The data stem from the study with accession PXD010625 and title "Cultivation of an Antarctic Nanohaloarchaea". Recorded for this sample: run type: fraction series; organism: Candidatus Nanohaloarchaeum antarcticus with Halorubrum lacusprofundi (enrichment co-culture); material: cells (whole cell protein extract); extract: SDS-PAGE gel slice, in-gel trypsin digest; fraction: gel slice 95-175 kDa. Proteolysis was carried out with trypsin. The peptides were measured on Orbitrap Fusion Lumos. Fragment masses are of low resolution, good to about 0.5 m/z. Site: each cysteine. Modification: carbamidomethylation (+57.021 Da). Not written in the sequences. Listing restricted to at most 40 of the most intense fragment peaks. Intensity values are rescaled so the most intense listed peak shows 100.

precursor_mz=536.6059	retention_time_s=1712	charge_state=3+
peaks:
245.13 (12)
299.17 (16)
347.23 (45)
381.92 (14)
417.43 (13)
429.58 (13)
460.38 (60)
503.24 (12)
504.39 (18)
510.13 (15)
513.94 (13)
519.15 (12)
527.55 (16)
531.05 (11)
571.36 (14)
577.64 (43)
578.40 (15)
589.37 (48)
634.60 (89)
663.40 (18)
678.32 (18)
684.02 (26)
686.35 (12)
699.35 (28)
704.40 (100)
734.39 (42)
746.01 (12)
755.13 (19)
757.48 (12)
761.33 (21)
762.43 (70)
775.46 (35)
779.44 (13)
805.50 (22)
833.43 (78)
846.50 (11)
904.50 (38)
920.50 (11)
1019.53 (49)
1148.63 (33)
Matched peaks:
347.23: y3
460.38: y4
589.37: y5
704.40: y6
775.46: y7
846.50: y8
755.13: y13 2+
762.43: b6
381.92: b6 2+
833.43: b7
417.43: b7 2+
904.50: b8
1019.53: b9
510.13: b9 2+
1148.63: b10
571.36: y5-H2O
686.35: y6-H2O
746.01: y13-H2O 2+
245.13: b2-H2O
734.39: a6
531.05: prec-H2O 3+
Candidate: VYRDLDAADELTAR
Assignment confidence: high
Modified residues: none
Explained intensity: 64%
Measured neutral mass: 1606.796 Da
Order taken from the database: Y2-D6, T12-R14